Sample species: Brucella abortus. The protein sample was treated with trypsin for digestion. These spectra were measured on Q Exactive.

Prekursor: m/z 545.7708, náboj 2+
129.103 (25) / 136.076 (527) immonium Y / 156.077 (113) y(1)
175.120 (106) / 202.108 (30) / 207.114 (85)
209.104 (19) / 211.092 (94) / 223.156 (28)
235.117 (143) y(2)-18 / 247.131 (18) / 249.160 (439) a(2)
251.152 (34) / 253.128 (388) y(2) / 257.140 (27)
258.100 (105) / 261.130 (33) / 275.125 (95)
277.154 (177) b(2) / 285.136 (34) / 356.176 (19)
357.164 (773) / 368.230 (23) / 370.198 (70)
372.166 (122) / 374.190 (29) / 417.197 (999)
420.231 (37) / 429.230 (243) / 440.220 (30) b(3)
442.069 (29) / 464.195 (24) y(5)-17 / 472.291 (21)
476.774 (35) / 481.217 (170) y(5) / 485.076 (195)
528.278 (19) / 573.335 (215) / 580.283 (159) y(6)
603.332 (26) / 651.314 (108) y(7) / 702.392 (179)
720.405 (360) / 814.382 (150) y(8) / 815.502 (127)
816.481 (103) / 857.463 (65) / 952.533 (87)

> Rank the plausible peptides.
1) YIYAVGGNPH, confident

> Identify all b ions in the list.
b2 and b3.

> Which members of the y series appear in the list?
y1, y2, y5, y6, y7 and y8.

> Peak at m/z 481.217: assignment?
The signal at m/z 481.217 corresponds to y(5), namely the last 5 residues (GGNPH), charge 1+.

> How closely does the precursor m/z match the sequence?
Calc. m/z 545.7694, error +2.5 ppm.